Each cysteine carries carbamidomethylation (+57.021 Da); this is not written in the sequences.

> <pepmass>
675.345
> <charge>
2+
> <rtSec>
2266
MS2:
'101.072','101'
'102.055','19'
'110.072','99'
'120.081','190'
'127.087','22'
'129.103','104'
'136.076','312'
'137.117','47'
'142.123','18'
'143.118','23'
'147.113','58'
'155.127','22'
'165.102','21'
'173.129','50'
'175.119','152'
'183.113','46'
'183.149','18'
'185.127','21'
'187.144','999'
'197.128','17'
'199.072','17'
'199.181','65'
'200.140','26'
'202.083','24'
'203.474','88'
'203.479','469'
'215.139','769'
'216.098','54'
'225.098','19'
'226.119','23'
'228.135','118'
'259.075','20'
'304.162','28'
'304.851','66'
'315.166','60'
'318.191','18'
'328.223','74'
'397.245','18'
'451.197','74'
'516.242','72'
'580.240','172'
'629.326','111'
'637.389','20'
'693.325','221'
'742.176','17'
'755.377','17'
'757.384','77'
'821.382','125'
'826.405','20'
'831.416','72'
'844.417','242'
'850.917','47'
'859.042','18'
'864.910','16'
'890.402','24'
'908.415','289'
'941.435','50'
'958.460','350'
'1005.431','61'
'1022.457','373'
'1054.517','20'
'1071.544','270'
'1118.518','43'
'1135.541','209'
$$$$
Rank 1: TLLNSQLEM(+15.99)ER
Reliability: firm, 99%
Modified residues: oxidation on M9
Theoretical neutral mass: 1348.6657 Da
Explained intensity: 71%
Source protein: TATA element modulatory factor (TMF1, P82094)
Position in protein: 889-899
Protein's organism: Homo sapiens
Measured neutral mass: 1348.675 Da
Ions assigned: a2 (187.144) | b2 (215.139) | y8 (1022.457) | y8-64 (958.460) | y7 (908.415) | y9-64 (1071.544) | y7-64 (844.417) | y5 (693.325) | y9 (1135.541) | y4 (580.240) | y1 (175.119) | y6 (821.382) | int(LN) (228.135) | y5-64 (629.326) | Imm-Q (101.072) | y6-64 (757.384) | y3 (451.197) | b3 (328.223) | y4-64 (516.242) | y8-17 (1005.431) | int(LNS) (315.166) | int(SQ) (216.098) | y9-17 (1118.518) | y2 (304.162) | int(LN-28) (200.140) | int(NS) (202.083) | y7-18 (890.402) | Imm-E (102.055) | b2-18 (197.128)

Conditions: Biological source: Homo sapiens. Recorded for this sample: strain: HEK293; material: cells; method: SILAC labelling; fraction: 04. The protein sample was treated with trypsin for digestion. The method of fragmentation was HCD.